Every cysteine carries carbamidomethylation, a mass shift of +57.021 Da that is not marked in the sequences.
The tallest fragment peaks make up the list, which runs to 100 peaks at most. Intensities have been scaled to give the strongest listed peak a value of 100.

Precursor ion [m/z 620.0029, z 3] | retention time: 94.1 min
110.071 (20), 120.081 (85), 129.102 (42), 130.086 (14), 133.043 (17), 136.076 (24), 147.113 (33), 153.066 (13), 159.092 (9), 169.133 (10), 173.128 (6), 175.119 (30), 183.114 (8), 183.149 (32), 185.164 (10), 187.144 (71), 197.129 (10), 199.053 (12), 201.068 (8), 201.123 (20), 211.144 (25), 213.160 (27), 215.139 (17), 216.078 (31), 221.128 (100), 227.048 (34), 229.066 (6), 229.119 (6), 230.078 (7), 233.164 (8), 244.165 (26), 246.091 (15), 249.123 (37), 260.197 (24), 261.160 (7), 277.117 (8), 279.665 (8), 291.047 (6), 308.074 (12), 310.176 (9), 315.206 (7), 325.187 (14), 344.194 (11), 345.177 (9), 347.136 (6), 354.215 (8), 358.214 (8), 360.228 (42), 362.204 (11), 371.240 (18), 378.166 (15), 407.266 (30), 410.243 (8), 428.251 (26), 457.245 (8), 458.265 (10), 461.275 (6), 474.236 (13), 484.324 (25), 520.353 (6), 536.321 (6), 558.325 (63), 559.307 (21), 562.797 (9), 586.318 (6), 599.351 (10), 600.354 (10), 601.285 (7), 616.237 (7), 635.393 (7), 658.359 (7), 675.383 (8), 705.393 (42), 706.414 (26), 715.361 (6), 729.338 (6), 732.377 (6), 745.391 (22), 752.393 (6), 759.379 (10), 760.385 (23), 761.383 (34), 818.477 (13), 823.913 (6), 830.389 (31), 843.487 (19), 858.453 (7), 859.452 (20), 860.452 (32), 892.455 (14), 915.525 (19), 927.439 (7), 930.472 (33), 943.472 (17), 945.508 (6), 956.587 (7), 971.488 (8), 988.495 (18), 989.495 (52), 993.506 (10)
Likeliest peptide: TLQKDEDIPLFPVQSK
Est. probability: 99%
Next best: n/a
Molecular formula: C84H136N20O27
Theoretical neutral mass: 1856.9884 Da
Mass error: -0.8 ppm
Matched intensity: 30%
From protein: ATP-dependent RNA helicase DDX24 (Ddx24, Q9ESV0)
Protein positions: 705-720
Species: Mus musculus
Neutral mass: 1856.987 Da
Order not shown by the fragments: T1-L2, Q3-D5, Q14-S15
Peak identities: 147.113 -> y1; 362.204 -> y3; 461.275 -> y4; 558.325 -> y5; 279.665 -> y5^2; 705.393 -> y6; 818.477 -> y7; 915.525 -> y8; 458.265 -> y8^2; 215.139 -> b2; 586.318 -> b5; 715.361 -> b6; 830.389 -> b7; 943.472 -> b8; 129.102 -> y1-18; 130.086 -> y1-17; 344.194 -> y3-18; 345.177 -> y3-17; 197.129 -> b2-18; 325.187 -> b3-18; 187.144 -> a2; 315.206 -> a3; 358.214 -> int(PLF); 120.081 -> imm(F)

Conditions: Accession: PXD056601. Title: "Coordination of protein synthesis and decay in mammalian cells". The sample originates from Mus musculus. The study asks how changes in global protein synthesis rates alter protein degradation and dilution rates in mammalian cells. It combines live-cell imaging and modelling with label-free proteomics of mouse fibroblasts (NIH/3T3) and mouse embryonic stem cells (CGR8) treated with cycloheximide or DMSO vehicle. Proteolytic enzyme: trypsin. How were the spectra acquired? On Orbitrap Exploris 480, using HCD.